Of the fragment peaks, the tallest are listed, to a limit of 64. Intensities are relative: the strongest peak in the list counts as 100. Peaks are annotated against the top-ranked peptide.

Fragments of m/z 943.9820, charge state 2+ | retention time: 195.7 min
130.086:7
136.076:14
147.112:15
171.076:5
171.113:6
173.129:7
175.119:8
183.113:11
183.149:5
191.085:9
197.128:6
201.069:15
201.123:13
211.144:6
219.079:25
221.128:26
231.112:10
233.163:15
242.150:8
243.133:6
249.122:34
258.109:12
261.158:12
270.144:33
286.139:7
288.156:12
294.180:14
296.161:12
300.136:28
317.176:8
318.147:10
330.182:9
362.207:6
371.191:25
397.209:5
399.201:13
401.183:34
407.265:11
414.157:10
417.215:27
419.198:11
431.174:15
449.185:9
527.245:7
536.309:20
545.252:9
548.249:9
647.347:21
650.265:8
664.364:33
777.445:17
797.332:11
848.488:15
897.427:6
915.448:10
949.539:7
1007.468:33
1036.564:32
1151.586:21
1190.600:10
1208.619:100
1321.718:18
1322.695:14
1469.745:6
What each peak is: 147.112: y1 +K, 294.180: y2 +F, 407.265: y3 +L, 536.309: y4 +E, 664.364: y5 +Q, 777.445: y6 +I, 848.488: y7 +A, 949.539: y8 +T, 1036.564: y9 +S, 1151.586: y10 +N[Deamidated], 1208.619: y11 +G, 1321.718: y12 +I, 219.079: b2 +MS, 318.147: b3 +V, 419.198: b4 +T, 130.086: y1-17, 647.347: y5-17, 1190.600: y11-18, 201.069: b2-18, 300.136: b3-18, 401.183: b4-18, 548.249: b5-18, 191.085: a2, 171.113: int(IG), 173.129: int(VT-28), 183.113: int(VT-18), 201.123: int(VT), 221.128: int(TF-28), 231.112: int(TF-18), 233.163: int(FI-28), 242.150: int(IQ), 243.133: int(EL), 249.122: int(TF), 258.109: int(QE), 261.158: int(FI), 270.144: int(SVT-18), 286.139: int(IGN[Deamidated]), 288.156: int(SVT), 362.207: int(TFI), 371.191: int(IQE)
Rank 1: MSVTFIGN[Deamidated]STAIQELFK
Assignment confidence: 99%
Modifications: deamidation on N8 | Calculated mass: 1885.9496 Da | Precursor error: -0.1 ppm | Bond coverage: 15 of 16 | Neutral mass: 1885.949 Da | Stretches of unproven order: M1-S2

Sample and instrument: Species: Schistosoma mansoni. The sample: material: male posterior third (back end); time: adult, 45 days after mouse infection; sex: male. The sample was digested using trypsin.